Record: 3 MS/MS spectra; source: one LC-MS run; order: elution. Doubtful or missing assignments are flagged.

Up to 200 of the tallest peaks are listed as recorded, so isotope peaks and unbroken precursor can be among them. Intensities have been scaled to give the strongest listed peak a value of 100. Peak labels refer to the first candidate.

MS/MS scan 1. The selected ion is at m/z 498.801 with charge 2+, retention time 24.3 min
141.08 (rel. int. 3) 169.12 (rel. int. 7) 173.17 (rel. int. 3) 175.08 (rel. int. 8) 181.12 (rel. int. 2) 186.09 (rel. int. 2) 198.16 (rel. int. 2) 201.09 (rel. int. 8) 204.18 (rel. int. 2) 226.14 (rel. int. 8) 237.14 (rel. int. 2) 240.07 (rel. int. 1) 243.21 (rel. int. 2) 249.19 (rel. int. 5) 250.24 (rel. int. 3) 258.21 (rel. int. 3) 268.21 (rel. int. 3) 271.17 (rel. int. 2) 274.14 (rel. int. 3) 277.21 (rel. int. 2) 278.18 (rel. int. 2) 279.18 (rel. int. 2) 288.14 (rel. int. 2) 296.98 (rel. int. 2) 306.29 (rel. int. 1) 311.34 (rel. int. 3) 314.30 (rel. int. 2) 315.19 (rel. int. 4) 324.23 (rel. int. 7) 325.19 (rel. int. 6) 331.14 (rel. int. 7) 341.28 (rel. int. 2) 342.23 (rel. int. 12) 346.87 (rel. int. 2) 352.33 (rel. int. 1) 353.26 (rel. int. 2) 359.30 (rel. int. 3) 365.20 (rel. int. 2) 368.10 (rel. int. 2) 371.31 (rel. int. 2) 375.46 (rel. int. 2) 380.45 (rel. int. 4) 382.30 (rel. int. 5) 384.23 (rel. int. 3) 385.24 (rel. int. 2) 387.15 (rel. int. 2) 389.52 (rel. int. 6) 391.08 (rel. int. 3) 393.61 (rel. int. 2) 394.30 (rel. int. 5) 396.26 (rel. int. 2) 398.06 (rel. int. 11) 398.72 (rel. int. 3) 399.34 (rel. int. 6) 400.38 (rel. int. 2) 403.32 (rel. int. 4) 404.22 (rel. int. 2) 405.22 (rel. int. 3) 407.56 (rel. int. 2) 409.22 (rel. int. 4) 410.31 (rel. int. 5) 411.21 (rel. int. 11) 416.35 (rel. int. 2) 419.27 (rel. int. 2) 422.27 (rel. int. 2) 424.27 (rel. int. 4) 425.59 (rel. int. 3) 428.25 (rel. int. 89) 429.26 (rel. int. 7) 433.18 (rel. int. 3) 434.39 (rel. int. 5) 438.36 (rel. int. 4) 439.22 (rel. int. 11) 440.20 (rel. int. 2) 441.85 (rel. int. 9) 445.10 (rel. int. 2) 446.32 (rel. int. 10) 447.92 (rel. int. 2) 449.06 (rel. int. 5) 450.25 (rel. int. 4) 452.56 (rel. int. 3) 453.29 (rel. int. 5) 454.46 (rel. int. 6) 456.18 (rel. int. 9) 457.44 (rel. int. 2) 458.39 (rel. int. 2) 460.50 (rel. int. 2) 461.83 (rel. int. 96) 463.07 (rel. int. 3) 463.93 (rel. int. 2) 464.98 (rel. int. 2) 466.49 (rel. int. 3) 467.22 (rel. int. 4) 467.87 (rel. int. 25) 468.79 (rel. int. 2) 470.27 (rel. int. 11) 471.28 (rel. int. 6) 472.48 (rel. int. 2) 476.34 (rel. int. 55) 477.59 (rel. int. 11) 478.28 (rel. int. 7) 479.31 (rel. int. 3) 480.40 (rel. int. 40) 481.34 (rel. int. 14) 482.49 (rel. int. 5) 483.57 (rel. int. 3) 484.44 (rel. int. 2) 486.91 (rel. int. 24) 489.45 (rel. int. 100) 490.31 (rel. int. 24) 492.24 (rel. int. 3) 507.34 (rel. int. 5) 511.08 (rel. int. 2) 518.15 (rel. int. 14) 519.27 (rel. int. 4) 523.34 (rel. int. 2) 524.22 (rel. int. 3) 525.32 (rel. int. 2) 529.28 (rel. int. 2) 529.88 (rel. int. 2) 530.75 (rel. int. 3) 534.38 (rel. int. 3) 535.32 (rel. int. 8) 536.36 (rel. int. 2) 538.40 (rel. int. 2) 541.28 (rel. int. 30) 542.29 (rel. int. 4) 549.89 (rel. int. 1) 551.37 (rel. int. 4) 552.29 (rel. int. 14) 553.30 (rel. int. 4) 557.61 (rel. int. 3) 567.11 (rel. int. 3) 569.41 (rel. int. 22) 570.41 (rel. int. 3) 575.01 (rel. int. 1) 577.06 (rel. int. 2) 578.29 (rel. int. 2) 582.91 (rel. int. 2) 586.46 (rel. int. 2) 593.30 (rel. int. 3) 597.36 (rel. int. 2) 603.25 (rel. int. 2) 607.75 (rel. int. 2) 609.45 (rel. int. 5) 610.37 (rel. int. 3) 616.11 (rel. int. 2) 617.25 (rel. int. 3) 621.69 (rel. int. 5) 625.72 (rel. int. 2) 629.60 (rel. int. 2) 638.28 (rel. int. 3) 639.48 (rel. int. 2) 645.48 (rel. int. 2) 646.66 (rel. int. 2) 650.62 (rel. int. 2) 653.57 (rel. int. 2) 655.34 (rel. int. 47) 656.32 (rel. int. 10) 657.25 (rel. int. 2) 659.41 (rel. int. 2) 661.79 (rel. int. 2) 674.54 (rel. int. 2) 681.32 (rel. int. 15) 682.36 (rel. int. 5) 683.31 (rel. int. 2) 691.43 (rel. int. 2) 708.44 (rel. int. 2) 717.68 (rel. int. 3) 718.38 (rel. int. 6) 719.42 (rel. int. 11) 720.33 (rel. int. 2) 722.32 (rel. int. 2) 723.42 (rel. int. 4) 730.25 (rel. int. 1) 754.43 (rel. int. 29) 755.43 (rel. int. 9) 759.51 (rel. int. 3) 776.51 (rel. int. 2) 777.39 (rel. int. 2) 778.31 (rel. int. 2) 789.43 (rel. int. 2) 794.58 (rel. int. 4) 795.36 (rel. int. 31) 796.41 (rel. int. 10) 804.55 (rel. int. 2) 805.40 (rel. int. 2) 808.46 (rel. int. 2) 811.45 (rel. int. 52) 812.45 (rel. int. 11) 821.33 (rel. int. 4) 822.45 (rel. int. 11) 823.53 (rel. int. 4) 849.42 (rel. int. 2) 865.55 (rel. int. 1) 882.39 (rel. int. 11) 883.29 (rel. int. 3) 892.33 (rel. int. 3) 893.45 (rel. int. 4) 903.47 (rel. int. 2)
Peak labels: 175.08 [y1]; 226.14 [b2-NH3]; 243.21 [b2]; 274.14 [y2]; 324.23 [b3-H2O]; 331.14 [y3]; 342.23 [b3]; 411.21 [y4-NH3]; 428.25 [y4]; 429.26 [y4 iso1]; 439.22 [b4-NH3]; 440.20 [b4-NH3 iso1]; 456.18 [b4]; 489.45 [prec-H2O++]; 541.28 [y5]; 542.29 [y5 iso1]; 552.29 [b5-NH3]; 553.30 [b5-NH3 iso1]; 569.41 [b5]; 570.41 [b5 iso1]; 655.34 [y6]; 656.32 [y6 iso1]; 723.42 [b7]; 754.43 [y7]; 755.43 [y7 iso1]; 811.45 [y8]; 812.45 [y8 iso1]; 822.45 [b8]; 823.53 [b8 iso1]
Sequence: [Carbamidomethyl]-KGVNLPGVR
Estimated probability: 65%
Other contenders: K[Carbamidomethyl]GVNLPGVR [10%]
The site of the modification is ambiguous.

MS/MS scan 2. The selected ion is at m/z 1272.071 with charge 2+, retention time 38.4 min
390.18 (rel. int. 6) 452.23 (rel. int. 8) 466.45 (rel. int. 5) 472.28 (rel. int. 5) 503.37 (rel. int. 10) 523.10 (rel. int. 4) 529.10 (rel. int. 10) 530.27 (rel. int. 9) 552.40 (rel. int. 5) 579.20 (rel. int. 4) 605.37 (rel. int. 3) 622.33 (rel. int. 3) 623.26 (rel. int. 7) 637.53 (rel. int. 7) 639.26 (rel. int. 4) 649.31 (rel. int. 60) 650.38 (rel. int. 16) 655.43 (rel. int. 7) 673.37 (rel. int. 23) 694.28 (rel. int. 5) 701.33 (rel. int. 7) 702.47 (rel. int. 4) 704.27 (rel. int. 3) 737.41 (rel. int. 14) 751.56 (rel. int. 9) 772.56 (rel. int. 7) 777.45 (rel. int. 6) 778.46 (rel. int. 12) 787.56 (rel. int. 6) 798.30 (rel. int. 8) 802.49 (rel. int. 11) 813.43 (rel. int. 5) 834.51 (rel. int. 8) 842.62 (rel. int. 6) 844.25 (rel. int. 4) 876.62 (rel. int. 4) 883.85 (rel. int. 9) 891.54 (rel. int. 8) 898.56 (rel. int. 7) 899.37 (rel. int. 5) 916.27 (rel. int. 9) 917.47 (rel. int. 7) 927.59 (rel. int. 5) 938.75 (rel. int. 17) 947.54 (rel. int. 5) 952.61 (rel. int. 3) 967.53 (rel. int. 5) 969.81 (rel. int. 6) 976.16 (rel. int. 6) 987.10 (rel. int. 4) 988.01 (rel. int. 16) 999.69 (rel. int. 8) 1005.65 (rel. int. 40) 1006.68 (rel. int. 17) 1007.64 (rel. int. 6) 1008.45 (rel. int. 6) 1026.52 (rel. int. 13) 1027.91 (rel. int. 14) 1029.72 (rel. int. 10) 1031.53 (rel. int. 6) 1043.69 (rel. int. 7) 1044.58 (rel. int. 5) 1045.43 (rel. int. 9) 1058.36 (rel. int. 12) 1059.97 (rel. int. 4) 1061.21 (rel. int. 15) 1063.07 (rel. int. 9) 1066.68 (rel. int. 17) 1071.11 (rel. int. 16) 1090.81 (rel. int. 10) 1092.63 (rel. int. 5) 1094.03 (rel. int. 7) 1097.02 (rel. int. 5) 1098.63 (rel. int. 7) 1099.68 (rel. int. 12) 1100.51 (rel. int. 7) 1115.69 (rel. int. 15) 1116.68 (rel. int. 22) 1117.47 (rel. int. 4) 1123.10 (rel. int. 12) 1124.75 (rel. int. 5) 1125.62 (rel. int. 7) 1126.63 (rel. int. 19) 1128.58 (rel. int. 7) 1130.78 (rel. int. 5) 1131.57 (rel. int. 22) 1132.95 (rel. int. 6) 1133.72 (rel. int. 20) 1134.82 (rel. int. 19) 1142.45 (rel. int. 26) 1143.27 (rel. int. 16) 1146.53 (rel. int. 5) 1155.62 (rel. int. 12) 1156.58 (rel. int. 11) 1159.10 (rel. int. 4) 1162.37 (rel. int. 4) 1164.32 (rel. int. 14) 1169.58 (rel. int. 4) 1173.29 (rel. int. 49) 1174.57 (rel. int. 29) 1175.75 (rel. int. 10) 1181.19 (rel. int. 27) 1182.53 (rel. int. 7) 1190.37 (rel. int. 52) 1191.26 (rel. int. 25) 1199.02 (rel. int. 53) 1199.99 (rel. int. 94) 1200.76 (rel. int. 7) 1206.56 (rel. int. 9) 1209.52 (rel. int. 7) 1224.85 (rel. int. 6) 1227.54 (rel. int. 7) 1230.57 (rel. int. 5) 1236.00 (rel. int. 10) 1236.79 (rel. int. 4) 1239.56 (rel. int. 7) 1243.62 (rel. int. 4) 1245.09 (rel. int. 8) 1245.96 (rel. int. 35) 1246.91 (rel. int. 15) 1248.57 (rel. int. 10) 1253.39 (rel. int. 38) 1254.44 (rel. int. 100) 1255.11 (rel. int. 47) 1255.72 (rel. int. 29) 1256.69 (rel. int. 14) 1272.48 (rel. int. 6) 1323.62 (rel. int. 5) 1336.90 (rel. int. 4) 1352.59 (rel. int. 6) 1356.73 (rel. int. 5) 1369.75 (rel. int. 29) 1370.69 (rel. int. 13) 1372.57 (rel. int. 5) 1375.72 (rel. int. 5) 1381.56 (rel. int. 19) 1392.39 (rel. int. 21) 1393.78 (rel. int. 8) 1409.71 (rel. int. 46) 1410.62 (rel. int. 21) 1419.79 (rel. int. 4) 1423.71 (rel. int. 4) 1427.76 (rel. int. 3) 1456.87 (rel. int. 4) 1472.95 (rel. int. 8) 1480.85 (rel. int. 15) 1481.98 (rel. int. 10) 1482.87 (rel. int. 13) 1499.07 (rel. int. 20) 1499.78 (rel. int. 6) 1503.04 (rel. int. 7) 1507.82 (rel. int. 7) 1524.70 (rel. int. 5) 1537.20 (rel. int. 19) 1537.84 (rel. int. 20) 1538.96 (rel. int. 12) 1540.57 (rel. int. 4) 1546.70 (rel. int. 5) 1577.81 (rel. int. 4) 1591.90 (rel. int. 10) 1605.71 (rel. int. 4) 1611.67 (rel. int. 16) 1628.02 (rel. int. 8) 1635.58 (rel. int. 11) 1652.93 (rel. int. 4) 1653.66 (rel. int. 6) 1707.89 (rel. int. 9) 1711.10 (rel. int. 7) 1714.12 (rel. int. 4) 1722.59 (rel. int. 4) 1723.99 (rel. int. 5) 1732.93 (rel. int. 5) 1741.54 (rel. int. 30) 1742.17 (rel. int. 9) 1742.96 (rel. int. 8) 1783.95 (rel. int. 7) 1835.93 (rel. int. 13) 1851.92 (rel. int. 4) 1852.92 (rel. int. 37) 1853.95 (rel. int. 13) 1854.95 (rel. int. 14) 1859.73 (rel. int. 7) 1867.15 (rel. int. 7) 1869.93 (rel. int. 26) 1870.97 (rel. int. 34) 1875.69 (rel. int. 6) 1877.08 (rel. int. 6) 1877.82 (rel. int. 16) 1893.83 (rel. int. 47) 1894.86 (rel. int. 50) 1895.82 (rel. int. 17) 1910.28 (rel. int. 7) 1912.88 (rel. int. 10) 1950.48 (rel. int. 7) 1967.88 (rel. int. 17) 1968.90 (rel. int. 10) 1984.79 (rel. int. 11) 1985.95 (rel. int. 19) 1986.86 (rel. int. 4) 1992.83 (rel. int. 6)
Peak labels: 552.40 [y4]; 649.31 [y5]; 650.38 [y5 iso1]; 655.43 [b6-H2O]; 673.37 [b6]; 777.45 [y6]; 802.49 [b7]; 891.54 [y7]; 1005.65 [y8]; 1006.68 [y8 iso1]; 1045.43 [b9]; 1061.21 [b18++]; 1115.69 [y9-H2O]; 1131.57 [y18++]; 1133.72 [y9]; 1146.53 [a10]; 1174.57 [b10]; 1175.75 [b10 iso1]; 1199.02 [b20++]; 1199.99 [y19++]; 1369.75 [y11]; 1370.69 [y11 iso1]; 1480.85 [y12-H2O]; 1481.98 [y12-H2O iso1]; 1723.99 [y14-H2O]; 1870.97 [y15]; 1877.82 [b16-NH3]; 1985.95 [y16]; 1986.86 [y16 iso1]
Sequence: GSHEFDENQ[Deamidated]EVHQNNQPEYLK
Estimated probability: 85%
Order not fixed by the main ion series: G1-S2, E4-F5, N8-Q9, V11-H12, Y19-L20

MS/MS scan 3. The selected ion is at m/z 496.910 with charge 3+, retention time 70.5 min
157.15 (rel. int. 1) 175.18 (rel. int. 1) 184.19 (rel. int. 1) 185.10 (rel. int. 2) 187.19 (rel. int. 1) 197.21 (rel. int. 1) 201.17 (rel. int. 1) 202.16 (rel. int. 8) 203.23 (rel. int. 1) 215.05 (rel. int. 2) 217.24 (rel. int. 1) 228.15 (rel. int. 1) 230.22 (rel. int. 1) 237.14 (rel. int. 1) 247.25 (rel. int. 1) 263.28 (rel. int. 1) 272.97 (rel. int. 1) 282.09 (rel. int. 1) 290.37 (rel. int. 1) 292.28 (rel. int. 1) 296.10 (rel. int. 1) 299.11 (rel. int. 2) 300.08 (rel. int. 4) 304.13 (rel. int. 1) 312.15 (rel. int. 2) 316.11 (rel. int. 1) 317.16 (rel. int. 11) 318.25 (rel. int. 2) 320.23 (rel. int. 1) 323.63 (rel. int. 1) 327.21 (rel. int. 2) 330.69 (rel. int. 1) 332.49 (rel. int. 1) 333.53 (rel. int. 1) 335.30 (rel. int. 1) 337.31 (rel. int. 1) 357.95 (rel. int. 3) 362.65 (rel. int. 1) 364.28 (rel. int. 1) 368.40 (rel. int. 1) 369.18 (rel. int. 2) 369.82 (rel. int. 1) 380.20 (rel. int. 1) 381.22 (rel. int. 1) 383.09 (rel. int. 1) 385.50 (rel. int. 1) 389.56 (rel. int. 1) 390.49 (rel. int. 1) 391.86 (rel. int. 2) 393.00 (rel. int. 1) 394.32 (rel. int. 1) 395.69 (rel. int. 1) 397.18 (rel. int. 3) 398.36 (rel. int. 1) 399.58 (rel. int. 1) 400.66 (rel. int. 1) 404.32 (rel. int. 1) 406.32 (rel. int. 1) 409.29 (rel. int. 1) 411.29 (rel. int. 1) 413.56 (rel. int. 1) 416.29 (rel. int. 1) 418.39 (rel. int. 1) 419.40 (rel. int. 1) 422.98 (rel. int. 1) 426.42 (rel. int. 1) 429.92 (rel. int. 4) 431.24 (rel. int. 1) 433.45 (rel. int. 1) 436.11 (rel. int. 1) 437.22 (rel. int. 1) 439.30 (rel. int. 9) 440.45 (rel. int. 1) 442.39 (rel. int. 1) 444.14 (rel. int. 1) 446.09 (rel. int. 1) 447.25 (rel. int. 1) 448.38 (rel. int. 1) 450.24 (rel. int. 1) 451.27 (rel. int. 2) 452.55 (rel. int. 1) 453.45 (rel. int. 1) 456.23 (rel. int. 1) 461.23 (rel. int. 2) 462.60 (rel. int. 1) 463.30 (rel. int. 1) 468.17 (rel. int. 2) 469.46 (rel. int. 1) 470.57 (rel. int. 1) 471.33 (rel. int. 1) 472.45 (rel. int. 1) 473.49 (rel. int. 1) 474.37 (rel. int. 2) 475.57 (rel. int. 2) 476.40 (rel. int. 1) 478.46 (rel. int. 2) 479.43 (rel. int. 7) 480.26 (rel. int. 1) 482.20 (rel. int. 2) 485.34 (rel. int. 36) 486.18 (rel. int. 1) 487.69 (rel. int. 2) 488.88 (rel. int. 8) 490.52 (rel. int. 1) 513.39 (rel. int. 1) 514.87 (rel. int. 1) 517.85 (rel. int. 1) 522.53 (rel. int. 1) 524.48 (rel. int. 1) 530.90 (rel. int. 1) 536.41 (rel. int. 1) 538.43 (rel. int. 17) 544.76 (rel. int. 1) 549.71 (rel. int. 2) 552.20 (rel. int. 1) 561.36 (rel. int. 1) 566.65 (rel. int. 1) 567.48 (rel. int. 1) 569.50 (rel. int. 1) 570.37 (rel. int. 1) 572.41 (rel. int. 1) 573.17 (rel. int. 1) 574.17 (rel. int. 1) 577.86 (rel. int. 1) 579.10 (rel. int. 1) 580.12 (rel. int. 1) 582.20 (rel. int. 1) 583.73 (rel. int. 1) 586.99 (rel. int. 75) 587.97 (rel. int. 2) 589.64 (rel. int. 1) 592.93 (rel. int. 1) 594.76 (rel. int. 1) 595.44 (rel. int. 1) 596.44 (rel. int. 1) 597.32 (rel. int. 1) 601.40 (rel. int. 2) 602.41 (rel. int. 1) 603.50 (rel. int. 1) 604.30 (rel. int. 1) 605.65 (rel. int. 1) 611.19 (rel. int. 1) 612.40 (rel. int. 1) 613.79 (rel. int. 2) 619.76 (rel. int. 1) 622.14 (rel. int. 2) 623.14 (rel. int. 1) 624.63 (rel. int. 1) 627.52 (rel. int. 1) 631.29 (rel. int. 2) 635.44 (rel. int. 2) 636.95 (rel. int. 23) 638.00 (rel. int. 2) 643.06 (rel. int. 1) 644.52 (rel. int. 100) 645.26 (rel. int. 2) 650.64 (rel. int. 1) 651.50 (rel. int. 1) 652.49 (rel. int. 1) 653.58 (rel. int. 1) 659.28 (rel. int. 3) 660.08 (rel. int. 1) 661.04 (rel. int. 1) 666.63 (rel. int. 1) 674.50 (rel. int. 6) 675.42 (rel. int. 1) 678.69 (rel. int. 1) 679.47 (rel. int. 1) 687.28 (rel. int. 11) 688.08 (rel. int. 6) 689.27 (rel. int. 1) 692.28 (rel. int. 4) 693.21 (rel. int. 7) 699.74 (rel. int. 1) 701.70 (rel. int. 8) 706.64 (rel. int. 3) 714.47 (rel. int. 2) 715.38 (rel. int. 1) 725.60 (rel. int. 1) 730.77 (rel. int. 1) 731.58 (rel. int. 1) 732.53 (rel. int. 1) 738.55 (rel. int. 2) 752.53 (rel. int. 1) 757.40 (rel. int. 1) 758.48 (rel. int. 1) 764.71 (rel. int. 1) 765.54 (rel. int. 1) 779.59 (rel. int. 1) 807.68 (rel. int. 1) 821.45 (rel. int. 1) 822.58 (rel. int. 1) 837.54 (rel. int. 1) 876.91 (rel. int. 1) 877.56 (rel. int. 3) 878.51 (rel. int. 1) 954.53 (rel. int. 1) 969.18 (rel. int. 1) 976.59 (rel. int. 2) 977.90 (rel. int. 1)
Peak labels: 185.10 [b2-NH3]; 202.16 [b2]; 299.11 [b3-H2O]; 300.08 [b3-NH3]; 317.16 [b3]; 357.95 [y5++]; 397.18 [b4-NH3]; 398.36 [b4-NH3 iso1]; 439.30 [y6++]; 468.17 [y11+++]; 485.34 [a5]; 488.88 [y7++]; 538.43 [y8++]; 586.99 [y9++]; 601.40 [y4]; 602.41 [y4 iso1]; 635.44 [y10-H2O++]; 644.52 [y10++]; 701.70 [y11++]; 877.56 [y6]; 878.51 [y6 iso1]
Sequence: SNDPVVYLEHM[Carbamidomethyl]K
Estimated probability: 50%
Other contenders: SNDPVVYLEH[Carbamidomethyl]MK [10%]; SNDPVVYLE[Carbamidomethyl]HMK [5%]; SNDPVVYLEHMK[Carbamidomethyl] [5%]
The site of the modification is ambiguous.

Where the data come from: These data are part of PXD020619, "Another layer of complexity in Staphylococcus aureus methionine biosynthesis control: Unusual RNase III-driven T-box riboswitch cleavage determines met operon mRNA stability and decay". The origin of the sample is Staphylococcus aureus subsp. aureus str. Newman. Digestion protease: trypsin. Which fragmentation method? CID. Fragment tolerance: 0.5 m/z.